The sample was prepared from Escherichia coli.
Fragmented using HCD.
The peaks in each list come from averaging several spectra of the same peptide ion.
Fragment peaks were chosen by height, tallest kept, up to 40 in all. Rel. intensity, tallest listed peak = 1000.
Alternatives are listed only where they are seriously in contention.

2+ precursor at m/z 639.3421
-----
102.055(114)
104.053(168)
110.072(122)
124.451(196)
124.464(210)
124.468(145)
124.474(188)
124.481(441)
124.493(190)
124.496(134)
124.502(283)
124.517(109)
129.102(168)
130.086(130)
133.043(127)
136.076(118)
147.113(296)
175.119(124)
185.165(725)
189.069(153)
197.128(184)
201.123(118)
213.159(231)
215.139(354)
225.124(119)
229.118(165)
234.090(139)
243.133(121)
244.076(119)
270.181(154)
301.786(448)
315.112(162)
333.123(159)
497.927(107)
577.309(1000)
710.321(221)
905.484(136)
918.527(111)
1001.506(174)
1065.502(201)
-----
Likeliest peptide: LDMGSSVSGIALK
Match confidence: fairly confident
Next best: none in contention
Modified residues: none
Formula: C54H96N14O19S
Matched intensity: 13%
Cleavages seen: 3 of 12
Organism: Escherichia coli
Labelled peaks: [(147.113, "y1+"), (918.527, "y10+"), (229.118, "b2+"), (129.102, "y1-H2O+"), (130.086, "y1-NH3+"), (201.123, "a2+"), (104.053, "Imm-M")]